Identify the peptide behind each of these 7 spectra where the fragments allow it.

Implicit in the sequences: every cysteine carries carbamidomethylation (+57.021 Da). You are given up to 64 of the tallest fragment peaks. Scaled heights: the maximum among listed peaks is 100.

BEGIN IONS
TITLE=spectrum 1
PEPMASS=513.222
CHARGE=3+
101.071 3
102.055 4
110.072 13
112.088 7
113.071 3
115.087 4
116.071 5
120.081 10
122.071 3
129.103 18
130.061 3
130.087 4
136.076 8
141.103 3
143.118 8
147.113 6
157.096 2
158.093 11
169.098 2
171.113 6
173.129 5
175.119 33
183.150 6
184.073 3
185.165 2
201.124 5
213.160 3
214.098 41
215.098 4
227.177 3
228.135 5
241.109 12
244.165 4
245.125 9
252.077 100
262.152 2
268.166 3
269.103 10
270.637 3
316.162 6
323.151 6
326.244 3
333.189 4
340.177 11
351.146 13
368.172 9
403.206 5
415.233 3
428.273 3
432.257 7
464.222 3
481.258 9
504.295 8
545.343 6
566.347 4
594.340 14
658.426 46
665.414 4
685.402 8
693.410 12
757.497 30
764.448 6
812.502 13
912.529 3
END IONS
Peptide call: RDSGLS(+79.97)ASSGHGGNR (unlikely); alternatively RDSGLSAS(+79.97)SGHGGNR (unlikely); alternatively RDSGLSASS(+79.97)GHGGNR (unlikely)
Same sequence; the site is what is uncertain.
Peak identities, taking the likeliest candidate:
110.072  immonium H
112.088  immonium R-NH3
158.093  y1-NH3
175.119  y1
270.637  y5^2
403.206  y4

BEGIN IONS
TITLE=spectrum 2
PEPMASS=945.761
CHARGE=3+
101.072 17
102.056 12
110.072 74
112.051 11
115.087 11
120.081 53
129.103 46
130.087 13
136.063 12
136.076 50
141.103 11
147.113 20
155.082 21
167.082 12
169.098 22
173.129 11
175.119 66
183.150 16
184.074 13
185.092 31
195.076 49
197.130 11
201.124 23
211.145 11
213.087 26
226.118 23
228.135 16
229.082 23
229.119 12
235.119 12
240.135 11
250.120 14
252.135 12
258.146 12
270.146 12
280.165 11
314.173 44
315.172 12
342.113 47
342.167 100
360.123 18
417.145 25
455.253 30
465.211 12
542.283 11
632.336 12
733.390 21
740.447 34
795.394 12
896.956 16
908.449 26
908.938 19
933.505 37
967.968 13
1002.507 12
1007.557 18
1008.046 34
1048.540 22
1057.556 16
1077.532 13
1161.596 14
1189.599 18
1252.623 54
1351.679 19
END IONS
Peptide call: (+42.01)-S(+79.97)TM(+15.99)GPATVHPETHVGFDSITSQIER (likely); alternatively (+42.01)-ST(+79.97)M(+15.99)GPATVHPETHVGFDSITSQIER (unlikely)
Same sequence; the site is what is uncertain.
Peak identities, taking the likeliest candidate:
101.072  immonium Q
102.056  immonium E
110.072  immonium H
120.081  immonium F
175.119  y1
213.087  b2-H3PO4
226.118  int. GPA
252.135  int. PAT-H2O
270.146  int. PAT
360.123  b3-H3PO4
417.145  b4-H3PO4
465.211  int. HPET
632.336  y5
733.390  y6
795.394  y14^2
908.449  y16^2
933.505  y8
967.968  y17-H2O^2
1048.540  y9
1189.599  y22^2
1252.623  y11
1351.679  y12

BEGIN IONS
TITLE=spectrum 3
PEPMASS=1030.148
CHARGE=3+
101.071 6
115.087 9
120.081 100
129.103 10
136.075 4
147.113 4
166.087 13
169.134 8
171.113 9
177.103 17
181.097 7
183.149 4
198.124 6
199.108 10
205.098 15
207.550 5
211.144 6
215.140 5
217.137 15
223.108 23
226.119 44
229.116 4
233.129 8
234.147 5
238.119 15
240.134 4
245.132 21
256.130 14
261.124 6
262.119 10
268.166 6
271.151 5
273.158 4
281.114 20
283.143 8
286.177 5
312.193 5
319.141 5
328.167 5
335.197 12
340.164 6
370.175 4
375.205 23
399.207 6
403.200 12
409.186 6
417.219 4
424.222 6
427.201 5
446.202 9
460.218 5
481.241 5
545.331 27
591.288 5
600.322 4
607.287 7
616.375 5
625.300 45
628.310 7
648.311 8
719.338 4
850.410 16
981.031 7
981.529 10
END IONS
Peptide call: LMITAGPGQAS(+79.97)PAPYGQTNGFVPQPTGFGF (possible); alternatively LMITAGPGQASPAPYGQT(+79.97)NGFVPQPTGFGF (unlikely)
Same sequence; the site is what is uncertain.
Peak identities, taking the likeliest candidate:
101.071  immonium Q
120.081  immonium F
136.075  immonium Y
166.087  y1
205.098  y2-H2O
217.137  a2
223.108  y2
226.119  int. AGP
238.119  int. PTG-H2O
245.132  b2
256.130  int. PTG
262.119  int. GFG
268.166  int. ITA-H2O
283.143  int. PGQ
286.177  int. ITA
319.141  int. NGF
340.164  int. GPGQ
370.175  y3
403.200  int. PTGF
409.186  y4-H2O
417.219  int. MITA
424.222  int. PQPT
427.201  y4
446.202  int. PYGQ
460.218  int. PTGFG
481.241  int. PQPTG
607.287  y6-H2O
625.300  y6
628.310  int. PQPTGF
850.410  y8

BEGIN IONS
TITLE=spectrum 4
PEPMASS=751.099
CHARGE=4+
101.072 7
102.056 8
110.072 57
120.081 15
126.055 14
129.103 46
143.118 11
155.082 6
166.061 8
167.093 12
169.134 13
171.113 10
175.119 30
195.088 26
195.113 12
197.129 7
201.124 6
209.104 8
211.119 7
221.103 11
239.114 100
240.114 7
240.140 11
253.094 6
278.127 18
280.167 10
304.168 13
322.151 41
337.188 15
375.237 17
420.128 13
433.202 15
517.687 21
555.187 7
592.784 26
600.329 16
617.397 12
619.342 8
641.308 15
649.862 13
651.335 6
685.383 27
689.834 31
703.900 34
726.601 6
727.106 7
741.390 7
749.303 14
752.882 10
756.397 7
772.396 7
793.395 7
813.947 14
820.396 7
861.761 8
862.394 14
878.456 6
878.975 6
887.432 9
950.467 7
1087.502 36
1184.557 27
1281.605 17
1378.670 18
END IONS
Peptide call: THT(+79.97)PVDATQAHAGQKPPPPQINSDEER (probable)
Calculated mass: 3000.3727 Da | Order taken from the database: T1-H2, P4-A10, H11-K15, P19-Q20, N22-D24
Peak identities:
101.072  immonium Q
102.056  immonium E
110.072  immonium H
169.134  int. PV-CO
175.119  y1
195.113  int. PP
197.129  int. PV
209.104  int. AH
211.119  a2
221.103  b2-H2O
239.114  b2
322.151  b3-H3PO4
420.128  b3
433.202  y3
592.784  y10^2
641.308  y11^2
689.834  y12^2
726.601  prec-H3PO4^4
749.303  y6
862.394  y7
950.467  y17^2
1087.502  y9
1184.557  y10
1281.605  y11
1378.670  y12

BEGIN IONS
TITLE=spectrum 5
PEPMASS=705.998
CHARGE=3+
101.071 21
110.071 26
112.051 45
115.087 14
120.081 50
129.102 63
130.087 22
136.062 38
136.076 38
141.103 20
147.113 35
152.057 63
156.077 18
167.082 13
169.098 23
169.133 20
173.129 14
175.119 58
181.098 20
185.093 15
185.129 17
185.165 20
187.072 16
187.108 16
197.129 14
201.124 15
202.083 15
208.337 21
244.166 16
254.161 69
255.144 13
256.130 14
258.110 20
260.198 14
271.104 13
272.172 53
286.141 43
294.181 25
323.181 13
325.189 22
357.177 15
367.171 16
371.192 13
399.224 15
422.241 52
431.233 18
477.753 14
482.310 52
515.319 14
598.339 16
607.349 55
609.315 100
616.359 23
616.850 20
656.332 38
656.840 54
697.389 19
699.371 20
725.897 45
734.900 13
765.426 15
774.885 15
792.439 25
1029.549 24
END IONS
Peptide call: ADVLAPPVQPAS(+79.97)PSGS(+79.97)PLPR (likely); alternatively ADVLAPPVQPAS(+79.97)PS(+79.97)GSPLPR (unlikely)
Same sequence; the site is what is uncertain.
Peak identities, taking the likeliest candidate:
101.071  immonium Q
175.119  y1
187.072  b2
254.161  y2-H2O
255.144  y2-NH3
272.172  y2
286.141  b3
399.224  b4
482.310  y4
774.885  y15-H3PO4^2
792.439  y8-H3PO4

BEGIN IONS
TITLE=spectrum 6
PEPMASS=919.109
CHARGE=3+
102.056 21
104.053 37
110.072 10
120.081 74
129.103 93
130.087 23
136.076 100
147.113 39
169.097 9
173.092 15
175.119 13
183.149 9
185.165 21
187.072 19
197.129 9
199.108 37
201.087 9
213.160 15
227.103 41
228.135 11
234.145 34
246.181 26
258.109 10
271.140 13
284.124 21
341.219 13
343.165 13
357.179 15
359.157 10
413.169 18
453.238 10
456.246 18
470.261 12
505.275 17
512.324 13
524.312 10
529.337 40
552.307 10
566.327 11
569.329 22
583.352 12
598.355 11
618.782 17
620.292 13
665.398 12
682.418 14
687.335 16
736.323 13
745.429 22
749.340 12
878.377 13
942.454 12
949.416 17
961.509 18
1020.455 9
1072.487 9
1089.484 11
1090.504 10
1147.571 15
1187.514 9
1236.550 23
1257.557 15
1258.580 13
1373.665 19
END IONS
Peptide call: IVENLLLTAGEMPEGESEFS(+79.97)PSVVK (confident)
Calculated mass: 2754.3075 Da | Order taken from the database: I1-V2, E3-N4, L7-M12, P13-S20, P21-V23
Peak identities:
102.056  immonium E
104.053  immonium M
120.081  immonium F
129.103  y1-H2O
130.087  y1-NH3
147.113  y1
185.165  a2
213.160  b2
246.181  y2
258.109  int. AGE
284.124  int. PEG
341.219  int. NLL
357.179  int. ENL
359.157  int. TAGE
413.169  int. PEGE
456.246  b4
470.261  int. ENLL
529.337  y5
552.307  b5-NH3
569.329  b5
598.355  y6-H3PO4
682.418  b6
687.335  y13-H3PO4^2
736.323  y13^2
745.429  y7-H3PO4
961.509  y9-H3PO4
1147.571  y11-H3PO4
1373.665  y13-H3PO4

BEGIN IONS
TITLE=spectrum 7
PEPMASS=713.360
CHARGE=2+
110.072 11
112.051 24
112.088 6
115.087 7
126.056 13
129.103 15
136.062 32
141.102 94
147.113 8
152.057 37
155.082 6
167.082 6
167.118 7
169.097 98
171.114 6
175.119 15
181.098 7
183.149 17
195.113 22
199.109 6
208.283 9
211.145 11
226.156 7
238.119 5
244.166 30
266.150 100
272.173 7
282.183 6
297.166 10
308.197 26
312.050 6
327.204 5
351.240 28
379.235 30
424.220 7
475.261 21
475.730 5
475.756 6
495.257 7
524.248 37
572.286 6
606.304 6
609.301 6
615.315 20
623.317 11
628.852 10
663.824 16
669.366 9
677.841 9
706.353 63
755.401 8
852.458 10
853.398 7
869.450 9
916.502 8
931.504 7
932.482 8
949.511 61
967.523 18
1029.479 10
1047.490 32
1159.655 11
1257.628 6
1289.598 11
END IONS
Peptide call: APPLPPTQAQT(+79.97)PK (confident)
Calculated mass: 1424.7065 Da | Order taken from the database: P5-T11
Peak identities:
129.103  y1-H2O
141.102  a2
147.113  y1
167.118  int. PP-CO
169.097  b2
171.114  int. PT-CO
181.098  int. PT-H2O
183.149  int. PL-CO
195.113  int. PP
199.109  int. PT
211.145  int. PL
226.156  y2-H2O
244.166  y2
266.150  b3
308.197  int. PPL
327.204  y3-H3PO4
351.240  a4
379.235  b4
424.220  int. PPTQ
475.261  y9-H3PO4^2
495.257  int. PPTQA
524.248  y9^2
623.317  int. PPTQAQ
628.852  y12-H3PO4^2
677.841  y12^2
755.401  y7-H3PO4
852.458  y8-H3PO4
949.511  y9-H3PO4
1029.479  y9-H2O
1047.490  y9
1159.655  y11-H3PO4
1257.628  y11

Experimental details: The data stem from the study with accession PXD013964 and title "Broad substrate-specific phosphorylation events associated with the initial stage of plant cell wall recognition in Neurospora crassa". Species sampled: Neurospora crassa. Protein cleavage by trypsin. The data come from Q Exactive.